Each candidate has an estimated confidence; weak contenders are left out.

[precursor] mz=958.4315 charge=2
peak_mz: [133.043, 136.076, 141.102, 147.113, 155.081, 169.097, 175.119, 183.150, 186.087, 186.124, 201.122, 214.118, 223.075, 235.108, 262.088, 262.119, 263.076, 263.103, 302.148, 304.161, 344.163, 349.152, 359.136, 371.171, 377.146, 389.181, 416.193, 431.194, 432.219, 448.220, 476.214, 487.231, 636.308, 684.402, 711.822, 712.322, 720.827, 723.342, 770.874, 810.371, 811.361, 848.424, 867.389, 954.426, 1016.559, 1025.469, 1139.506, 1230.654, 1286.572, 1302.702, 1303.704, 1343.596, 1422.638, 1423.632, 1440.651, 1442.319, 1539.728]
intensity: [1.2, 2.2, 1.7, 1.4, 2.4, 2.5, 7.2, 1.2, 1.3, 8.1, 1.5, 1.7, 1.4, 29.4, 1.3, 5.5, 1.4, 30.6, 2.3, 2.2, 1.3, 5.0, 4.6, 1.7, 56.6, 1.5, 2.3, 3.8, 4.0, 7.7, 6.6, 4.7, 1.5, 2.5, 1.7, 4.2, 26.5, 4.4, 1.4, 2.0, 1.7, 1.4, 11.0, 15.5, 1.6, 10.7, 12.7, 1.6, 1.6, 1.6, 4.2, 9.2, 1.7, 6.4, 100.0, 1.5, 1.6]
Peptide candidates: {"DFNVPGFNASGSSGFQER": "99%"}
Elemental formula: C83H118N24O29
Precursor mass error: -0.6 ppm
Intensity explained: 89%
Cleavages seen: 15 of 17
Protein match: Alpha-2-macroglobulin (MXAN_0585, Q1DES0)
Residues: 165-182
Organism: Myxococcus xanthus
Measured neutral mass: 1914.848 Da
Stretches of unproven order: D1-F2, G14-F15
Peaks accounted for: 1440.651 is y(14), 377.146 is b(3), 263.103 is b(2), 235.108 is a(2), 720.827 is y(14)^2+, 954.426 is y(9), 1139.506 is y(11), 867.389 is y(8), 1025.469 is y(10), 1343.596 is y(13), 186.124 is internal-NV-CO, 448.220 is a(4), 175.119 is y(1), 476.214 is b(4), 1423.632 is y(14)-NH3, 262.119 is internal-FN, 349.152 is a(3), 487.231 is internal-PGFNA, 359.136 is b(3)-H2O, 723.342 is y(6), 432.219 is y(3), 155.081 is internal-PG, 416.193 is internal-PGFN, 302.148 is internal-PGF, 304.161 is y(2), 810.371 is y(7), 1422.638 is y(14)-H2O, 214.118 is internal-NV, 711.822 is y(14)-H2O^2+, 1539.728 is y(15), 1286.572 is y(12), 636.308 is y(5), 186.087 is internal-NA

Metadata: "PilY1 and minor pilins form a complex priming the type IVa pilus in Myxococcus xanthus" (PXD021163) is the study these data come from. Organism: Myxococcus xanthus DK 1622. The sample: strain: DK1622 derivative. Protease: trypsin. Acquired on Q Exactive.